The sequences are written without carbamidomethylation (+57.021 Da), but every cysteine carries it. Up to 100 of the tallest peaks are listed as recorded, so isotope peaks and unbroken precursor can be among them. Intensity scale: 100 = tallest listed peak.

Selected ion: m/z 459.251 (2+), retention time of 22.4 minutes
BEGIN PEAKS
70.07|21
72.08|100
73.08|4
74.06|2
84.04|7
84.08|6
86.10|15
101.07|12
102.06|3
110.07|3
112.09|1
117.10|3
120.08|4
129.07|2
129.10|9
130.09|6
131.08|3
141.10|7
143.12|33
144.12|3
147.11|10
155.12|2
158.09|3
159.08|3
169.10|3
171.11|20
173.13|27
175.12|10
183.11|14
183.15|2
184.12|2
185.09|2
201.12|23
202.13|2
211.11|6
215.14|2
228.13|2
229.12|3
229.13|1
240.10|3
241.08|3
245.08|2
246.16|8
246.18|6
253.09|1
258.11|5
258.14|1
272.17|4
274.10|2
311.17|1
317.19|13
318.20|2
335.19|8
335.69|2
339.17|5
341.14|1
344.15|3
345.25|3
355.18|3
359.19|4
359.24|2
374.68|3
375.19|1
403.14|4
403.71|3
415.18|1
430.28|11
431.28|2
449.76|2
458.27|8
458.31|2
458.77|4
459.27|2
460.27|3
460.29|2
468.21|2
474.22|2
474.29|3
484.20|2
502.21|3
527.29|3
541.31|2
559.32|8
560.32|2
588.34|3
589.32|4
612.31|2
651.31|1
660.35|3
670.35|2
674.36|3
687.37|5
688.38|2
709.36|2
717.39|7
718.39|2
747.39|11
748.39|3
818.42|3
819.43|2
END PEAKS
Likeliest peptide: VASADEVVK
Confidence in the match: confident
Close rivals: -
PTMs: none; Cleavages seen: 8 of 8; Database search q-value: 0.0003; Protein match: Triokinase/FMN cyclase (TKFC, A0A671VJH6); Location: 232-240; Residues the ladder does not order: none
Peak annotations:
y1	147.11
y2	246.18
y3	345.25
y4	474.29
y5	589.32
y6	660.35
y7	747.39
y8	818.42
b2	171.11
b3	258.14
y1-H2O	129.10
y1-NH3	130.09
b4-H2O	311.17
a2	143.12
internal SAD	274.10
internal DEV	344.15
internal SADE	403.14
internal ADEV	415.18
V immonium	72.08
E-H2O immonium	84.04
K-NH3 immonium	84.08
E immonium	102.06
V immonium M+1	73.08
a2 M+1	144.12
y7 M+1	748.39
y8 M+1	819.43

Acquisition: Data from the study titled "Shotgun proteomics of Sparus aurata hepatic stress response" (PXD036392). Sample origin: Sparus aurata. Label-free shotgun proteomics of gilthead seabream liver to characterise the hepatic stress response. Three separate trials (overcrowding, repeated net handling with air exposure, and hypoxia) each compared a control group with a challenged group in triplicate tanks, with two fish sampled per tank. Proteins were cut into peptides with trypsin. Spectrometer: Q Exactive.